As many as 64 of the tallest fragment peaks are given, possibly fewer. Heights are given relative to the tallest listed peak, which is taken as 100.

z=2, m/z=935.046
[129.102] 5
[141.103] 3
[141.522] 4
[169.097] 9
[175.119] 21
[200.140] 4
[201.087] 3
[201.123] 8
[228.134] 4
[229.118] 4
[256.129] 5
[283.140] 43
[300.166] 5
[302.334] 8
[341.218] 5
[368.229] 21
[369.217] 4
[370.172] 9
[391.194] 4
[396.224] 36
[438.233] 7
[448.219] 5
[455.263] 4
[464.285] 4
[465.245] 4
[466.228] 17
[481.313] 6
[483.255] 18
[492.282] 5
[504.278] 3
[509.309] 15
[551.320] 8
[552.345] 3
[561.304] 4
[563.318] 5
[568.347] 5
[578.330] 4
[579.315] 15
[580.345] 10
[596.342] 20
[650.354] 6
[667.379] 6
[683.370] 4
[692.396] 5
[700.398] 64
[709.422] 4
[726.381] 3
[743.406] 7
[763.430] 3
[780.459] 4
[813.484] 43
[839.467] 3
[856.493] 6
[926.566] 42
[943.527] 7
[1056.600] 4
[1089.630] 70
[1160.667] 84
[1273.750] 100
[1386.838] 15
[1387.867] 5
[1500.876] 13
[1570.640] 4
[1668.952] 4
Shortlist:
  ISPANILAYLLPVLTDR | 0.99
Bonds covered: 12 of 16; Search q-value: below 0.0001; Organism: Giardia duodenalis
Peak assignments:
141.103,internal PA-CO
169.097,internal PA
175.119,y1
200.140,internal NI-CO
201.123,b2
228.134,internal NI
256.129,internal SPA
283.140,internal PAN
341.218,a4
369.217,b4
370.172,internal SPAN
391.194,y3
396.224,internal PANI
455.263,a5
465.245,b5-H2O
466.228,b5-NH3
483.255,b5
504.278,y4
509.309,internal PANIL
568.347,a6
578.330,b6-H2O
579.315,b6-NH3
580.345,internal PANILA
596.342,b6
683.370,y6-NH3
692.396,b7-NH3
700.398,y6
709.422,b7
763.430,b8-NH3
780.459,b8
813.484,y7
926.566,y8
943.527,b9
1056.600,b10
1089.630,y9
1160.667,y10
1273.750,y11
1386.838,y12
1500.876,y13
1668.952,y15

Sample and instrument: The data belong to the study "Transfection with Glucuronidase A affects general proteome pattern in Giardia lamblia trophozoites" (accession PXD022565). Material from Giardia duodenalis assemblage B was analysed. Sample conditions: strain: WBC6; material: trophozoites; genotype: wild type (untransfected); medium: modified TYI-S-33. Cleaved with trypsin. The instrument in this experiment was Q Exactive HF; ions were fragmented by HCD.